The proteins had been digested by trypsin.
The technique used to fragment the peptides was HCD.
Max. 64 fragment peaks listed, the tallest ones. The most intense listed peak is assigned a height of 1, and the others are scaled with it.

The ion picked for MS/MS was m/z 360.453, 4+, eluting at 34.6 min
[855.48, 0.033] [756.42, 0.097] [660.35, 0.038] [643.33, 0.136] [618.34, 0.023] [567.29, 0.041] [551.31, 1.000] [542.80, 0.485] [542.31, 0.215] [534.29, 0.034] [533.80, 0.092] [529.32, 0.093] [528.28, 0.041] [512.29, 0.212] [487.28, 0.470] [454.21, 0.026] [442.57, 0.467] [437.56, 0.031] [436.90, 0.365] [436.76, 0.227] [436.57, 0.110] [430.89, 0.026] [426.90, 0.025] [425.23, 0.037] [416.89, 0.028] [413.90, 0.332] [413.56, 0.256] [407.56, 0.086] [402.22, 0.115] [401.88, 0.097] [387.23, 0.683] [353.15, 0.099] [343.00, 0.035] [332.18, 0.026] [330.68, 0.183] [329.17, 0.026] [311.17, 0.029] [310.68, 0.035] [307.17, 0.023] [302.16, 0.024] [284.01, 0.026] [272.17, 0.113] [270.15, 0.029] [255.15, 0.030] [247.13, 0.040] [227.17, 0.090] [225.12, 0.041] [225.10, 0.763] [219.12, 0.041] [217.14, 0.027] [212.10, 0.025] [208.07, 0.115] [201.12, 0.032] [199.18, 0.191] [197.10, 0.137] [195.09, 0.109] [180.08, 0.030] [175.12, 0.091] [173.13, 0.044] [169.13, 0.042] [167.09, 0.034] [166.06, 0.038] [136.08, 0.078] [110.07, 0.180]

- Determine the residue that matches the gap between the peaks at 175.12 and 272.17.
  For a gap of 97.05, the match is proline (P), with residue mass 97.05.

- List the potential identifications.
  #1 LSHQTVLMTRPR (99%)

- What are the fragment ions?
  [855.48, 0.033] [y7-NH3] [756.42, 0.097] [y6-NH3] [660.35, 0.038] [y5] [643.33, 0.136] [y5-NH3] [618.34, 0.023] [?] [567.29, 0.041] [b5] [551.31, 1.000] [y9^2] [542.80, 0.485] [y9-NH3^2] [542.31, 0.215] [y9-H2O^2] [534.29, 0.034] [?] [533.80, 0.092] [?] [529.32, 0.093] [y4] [528.28, 0.041] [?] [512.29, 0.212] [y4-NH3] [487.28, 0.470] [y8^2] [454.21, 0.026] [?] [442.57, 0.467] [y11^3] [437.56, 0.031] [?] [436.90, 0.365] [?] [436.76, 0.227] [y7^2] [436.57, 0.110] [?] [430.89, 0.026] [?] [426.90, 0.025] [?] [425.23, 0.037] [?] [416.89, 0.028] [?] [413.90, 0.332] [y10^3 iso1] [413.56, 0.256] [y10^3] [407.56, 0.086] [?] [402.22, 0.115] [?] [401.88, 0.097] [?] [387.23, 0.683] [y6^2] [353.15, 0.099] [SHQ internal] [343.00, 0.035] [?] [332.18, 0.026] [?] [330.68, 0.183] [y5^2] [329.17, 0.026] [?] [311.17, 0.029] [?] [310.68, 0.035] [?] [307.17, 0.023] [?] [302.16, 0.024] [?] [284.01, 0.026] [?] [272.17, 0.113] [y2] [270.15, 0.029] [?] [255.15, 0.030] [y2-NH3] [247.13, 0.040] [?] [227.17, 0.090] [?] [225.12, 0.041] [?] [225.10, 0.763] [SH internal] [219.12, 0.041] [?] [217.14, 0.027] [?] [212.10, 0.025] [?] [208.07, 0.115] [?] [201.12, 0.032] [b2] [199.18, 0.191] [?] [197.10, 0.137] [SH-CO internal] [195.09, 0.109] [?] [180.08, 0.030] [?] [175.12, 0.091] [y1] [173.13, 0.044] [a2] [169.13, 0.042] [?] [167.09, 0.034] [?] [166.06, 0.038] [?] [136.08, 0.078] [?] [110.07, 0.180] [imm. H]

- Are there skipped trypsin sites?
  None present.

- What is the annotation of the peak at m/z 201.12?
  That's b2 at m/z 201.12, in other words the first 2 residues (LS), charge 1+.

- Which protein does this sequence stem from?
  Kelch-like protein 28 (KLHL28, Q9NXS3), residues 268 to 279.

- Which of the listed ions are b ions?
  b2 and b5.